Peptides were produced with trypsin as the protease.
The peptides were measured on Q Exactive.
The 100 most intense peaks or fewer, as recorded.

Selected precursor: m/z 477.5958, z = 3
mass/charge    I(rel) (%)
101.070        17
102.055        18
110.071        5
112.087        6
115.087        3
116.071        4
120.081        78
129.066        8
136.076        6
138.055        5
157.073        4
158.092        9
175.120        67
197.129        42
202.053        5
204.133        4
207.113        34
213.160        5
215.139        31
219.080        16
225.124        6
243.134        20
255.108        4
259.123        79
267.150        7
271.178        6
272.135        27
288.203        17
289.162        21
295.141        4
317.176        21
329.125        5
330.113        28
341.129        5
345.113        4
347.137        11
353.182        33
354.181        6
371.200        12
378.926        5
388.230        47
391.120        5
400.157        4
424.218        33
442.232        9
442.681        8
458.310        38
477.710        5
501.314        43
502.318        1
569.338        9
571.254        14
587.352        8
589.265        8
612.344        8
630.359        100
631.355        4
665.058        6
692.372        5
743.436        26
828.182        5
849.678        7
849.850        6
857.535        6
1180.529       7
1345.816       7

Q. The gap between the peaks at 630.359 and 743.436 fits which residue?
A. It works out to 113.077, which fits leucine or isoleucine (L/I) (residue mass 113.084).

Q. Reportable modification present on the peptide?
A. Yes, this peptide carries oxidation on M5.

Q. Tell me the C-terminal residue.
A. R, that is, arginine.

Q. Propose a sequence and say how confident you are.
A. EIQAM[Oxidation]VLEIVNR [very high, 99%]

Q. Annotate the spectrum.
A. 175.120 is y1; 289.162 is y2; 388.230 is y3; 501.314 is y4; 630.359 is y5; 743.436 is y6; 243.134 is b2; 442.232 is b4; 589.265 is b5; 158.092 is y1-NH3; 272.135 is y2-NH3; 612.344 is y5-H2O; 225.124 is b2-H2O; 353.182 is b3-H2O; 424.218 is b4-H2O; 571.254 is b5-H2O; 102.055 is a1; 215.139 is a2; 213.160 is internal VL; 219.080 is internal AM[Oxidation]; 347.137 is internal QAM[Oxidation]; 101.070 is immonium Q; 112.087 is immonium R-NH3; 354.181 is b3-H2O iso1; 502.318 is y4 iso1

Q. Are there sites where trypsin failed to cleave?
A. Zero.

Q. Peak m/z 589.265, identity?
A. Assignment for m/z 589.265: b5, i.e. the first 5 residues (EIQAM), charge 1+.

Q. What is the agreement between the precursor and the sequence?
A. The error is +4.0 ppm relative to the theoretical m/z of 477.5939.

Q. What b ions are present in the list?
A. b2, b4 and b5.